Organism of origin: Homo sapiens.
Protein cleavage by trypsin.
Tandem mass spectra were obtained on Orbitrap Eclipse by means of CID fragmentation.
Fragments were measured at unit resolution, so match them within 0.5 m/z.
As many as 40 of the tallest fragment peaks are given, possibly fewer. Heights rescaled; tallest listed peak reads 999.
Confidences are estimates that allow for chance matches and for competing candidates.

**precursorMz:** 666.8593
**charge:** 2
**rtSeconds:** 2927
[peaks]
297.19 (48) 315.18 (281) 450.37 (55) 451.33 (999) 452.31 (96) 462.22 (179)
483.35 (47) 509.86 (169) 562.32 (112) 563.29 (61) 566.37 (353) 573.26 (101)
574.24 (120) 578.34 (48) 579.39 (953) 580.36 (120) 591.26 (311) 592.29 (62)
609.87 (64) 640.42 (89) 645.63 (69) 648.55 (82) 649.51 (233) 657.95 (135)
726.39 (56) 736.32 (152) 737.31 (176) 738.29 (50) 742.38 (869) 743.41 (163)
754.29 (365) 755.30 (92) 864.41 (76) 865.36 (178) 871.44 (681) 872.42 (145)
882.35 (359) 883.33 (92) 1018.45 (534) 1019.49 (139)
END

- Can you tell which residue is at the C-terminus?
  Lysine, K.

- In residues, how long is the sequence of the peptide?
  8 residues.

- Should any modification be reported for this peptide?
  Yes, specifically a TMTpro tag on K8.

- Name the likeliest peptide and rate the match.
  {"NSLFEYQK[+304.2071]": 0.99}

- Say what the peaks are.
  451.33: y1; 579.39: y2; 742.38: y3; 871.44: y4; 1018.45: y5; 509.86: y5++; 566.37: y6++; 609.87: y7++; 315.18: b3; 462.22: b4; 591.26: b5; 754.29: b6; 882.35: b7; 562.32: y2-NH3; 297.19: b3-H2O; 573.26: b5-H2O; 574.24: b5-NH3; 736.32: b6-H2O; 737.31: b6-NH3; 864.41: b7-H2O; 865.36: b7-NH3; 726.39: a6; 657.95: precursor-H2O++; 452.31: y1 iso1; 580.36: y2 iso1; 592.29: b5 iso1; 738.29: b6-NH3 iso1; 743.41: y3 iso1; 755.30: b6 iso1; 872.42: y4 iso1; 883.33: b7 iso1; 1019.49: y5 iso1

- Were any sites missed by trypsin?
  No missed cleavages.

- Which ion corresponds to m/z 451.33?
  The peak at m/z 451.33 is assigned to y1, which represents the last residue (K), charge 1+.